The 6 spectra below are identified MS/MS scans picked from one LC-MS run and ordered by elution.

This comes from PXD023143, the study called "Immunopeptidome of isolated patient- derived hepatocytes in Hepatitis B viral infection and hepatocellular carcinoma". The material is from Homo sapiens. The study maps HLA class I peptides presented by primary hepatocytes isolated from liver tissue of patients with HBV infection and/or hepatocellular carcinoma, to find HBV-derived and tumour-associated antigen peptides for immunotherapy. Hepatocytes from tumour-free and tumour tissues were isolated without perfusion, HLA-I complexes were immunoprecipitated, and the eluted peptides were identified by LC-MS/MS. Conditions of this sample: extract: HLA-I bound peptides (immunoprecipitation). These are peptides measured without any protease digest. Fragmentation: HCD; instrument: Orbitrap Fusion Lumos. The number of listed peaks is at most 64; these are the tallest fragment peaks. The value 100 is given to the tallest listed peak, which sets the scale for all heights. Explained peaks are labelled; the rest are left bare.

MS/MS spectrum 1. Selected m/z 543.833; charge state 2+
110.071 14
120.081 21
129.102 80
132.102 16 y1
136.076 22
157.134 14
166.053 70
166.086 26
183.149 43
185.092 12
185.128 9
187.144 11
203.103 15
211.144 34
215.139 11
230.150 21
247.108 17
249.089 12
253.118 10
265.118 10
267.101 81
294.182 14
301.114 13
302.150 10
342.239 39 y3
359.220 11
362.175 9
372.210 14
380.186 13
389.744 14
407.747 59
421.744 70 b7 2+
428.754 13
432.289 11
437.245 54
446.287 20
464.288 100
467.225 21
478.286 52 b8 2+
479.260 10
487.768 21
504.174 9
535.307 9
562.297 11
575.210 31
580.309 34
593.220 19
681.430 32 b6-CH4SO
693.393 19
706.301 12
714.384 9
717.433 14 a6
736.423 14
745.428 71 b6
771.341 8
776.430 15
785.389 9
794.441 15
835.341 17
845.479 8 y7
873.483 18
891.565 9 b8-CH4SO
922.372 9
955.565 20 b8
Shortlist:
- KLKEM[+15.9949]VPII (prob. 95%)
Probable second peptide in the scan: LTHDIITKF (2+), giving y1 166.086, b2 215.139, y2 294.182, b4 467.225, b5 580.309, b6 693.393, y6 736.423, b7 794.441, y7 873.483

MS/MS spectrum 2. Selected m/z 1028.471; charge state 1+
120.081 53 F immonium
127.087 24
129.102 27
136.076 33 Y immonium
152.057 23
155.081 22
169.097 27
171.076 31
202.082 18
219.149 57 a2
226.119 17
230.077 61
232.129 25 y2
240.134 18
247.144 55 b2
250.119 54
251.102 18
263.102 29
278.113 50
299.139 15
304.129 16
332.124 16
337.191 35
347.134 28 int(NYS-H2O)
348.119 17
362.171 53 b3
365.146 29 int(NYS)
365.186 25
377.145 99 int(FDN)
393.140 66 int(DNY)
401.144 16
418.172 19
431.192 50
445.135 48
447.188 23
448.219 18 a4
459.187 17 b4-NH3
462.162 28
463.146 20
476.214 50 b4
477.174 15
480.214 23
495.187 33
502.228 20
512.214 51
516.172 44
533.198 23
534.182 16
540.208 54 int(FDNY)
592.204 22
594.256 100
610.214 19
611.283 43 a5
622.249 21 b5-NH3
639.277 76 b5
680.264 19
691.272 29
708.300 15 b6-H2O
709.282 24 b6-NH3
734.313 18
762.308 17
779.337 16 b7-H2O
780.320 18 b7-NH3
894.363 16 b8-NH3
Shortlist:
- VFDNYSANV (prob. 99%)

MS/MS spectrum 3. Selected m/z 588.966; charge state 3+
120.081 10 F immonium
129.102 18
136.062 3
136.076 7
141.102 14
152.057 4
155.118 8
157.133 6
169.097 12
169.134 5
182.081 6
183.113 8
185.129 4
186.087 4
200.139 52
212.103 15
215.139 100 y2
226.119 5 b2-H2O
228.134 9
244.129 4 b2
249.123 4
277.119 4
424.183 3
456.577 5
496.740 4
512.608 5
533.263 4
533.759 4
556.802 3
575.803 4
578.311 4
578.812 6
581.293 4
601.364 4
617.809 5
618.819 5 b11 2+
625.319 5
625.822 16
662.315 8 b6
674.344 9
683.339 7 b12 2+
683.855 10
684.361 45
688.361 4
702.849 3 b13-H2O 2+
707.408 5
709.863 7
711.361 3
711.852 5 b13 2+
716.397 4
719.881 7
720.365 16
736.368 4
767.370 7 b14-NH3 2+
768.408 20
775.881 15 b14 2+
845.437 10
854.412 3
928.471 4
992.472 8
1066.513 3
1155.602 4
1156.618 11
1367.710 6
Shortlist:
- DKGTM[+15.9949]LGKIEFEGQPV (prob. 90%)

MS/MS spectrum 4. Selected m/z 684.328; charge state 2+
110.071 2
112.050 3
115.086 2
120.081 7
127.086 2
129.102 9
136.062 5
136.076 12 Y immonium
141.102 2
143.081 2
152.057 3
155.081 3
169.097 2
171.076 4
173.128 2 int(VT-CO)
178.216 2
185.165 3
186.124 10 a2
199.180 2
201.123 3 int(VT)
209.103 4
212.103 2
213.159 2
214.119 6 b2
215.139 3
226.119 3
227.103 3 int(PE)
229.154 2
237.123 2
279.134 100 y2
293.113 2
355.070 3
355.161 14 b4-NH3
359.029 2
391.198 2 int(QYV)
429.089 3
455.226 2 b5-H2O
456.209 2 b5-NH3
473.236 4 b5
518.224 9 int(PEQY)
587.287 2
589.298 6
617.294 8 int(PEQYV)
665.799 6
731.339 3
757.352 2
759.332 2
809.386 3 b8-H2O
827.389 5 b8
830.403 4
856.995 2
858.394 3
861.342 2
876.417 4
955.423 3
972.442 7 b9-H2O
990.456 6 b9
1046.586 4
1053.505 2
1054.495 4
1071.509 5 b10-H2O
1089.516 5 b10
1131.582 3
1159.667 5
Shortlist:
- NVTGTPEQYVPY (prob. 99%)

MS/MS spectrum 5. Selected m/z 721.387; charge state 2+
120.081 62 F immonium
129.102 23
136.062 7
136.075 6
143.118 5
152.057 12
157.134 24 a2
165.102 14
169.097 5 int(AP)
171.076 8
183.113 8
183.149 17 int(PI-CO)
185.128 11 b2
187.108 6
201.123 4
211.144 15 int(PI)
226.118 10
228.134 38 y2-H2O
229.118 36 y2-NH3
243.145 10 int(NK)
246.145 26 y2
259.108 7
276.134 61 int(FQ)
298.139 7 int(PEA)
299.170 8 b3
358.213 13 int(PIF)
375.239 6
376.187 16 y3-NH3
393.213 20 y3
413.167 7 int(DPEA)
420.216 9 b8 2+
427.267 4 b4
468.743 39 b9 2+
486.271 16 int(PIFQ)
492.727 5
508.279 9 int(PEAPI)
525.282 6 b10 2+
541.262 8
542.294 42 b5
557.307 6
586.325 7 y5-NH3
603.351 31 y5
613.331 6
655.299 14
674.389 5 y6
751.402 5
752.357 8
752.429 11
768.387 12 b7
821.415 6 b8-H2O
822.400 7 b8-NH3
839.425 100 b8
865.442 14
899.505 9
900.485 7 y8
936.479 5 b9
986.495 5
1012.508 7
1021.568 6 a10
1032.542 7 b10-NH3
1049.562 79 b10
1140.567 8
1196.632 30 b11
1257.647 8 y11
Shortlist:
- AINKDPEAPIFQV (prob. 99%)

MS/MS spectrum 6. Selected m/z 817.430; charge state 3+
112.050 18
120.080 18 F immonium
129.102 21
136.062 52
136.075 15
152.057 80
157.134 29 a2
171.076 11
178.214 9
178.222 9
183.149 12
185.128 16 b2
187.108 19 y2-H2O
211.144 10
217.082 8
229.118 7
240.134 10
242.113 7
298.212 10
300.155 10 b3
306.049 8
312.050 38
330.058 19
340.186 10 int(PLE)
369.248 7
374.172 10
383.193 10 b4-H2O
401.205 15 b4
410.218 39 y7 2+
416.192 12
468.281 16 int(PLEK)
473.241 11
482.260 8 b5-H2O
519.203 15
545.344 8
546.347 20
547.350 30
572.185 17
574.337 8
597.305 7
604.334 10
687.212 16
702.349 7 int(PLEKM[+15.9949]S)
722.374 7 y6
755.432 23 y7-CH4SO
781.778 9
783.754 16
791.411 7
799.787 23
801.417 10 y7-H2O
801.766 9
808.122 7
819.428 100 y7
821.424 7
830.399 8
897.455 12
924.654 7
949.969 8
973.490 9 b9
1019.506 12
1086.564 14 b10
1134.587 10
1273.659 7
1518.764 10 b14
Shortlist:
- AIDTVEDTKILFDGIPLEKM[+15.9949]SV (prob. 90%)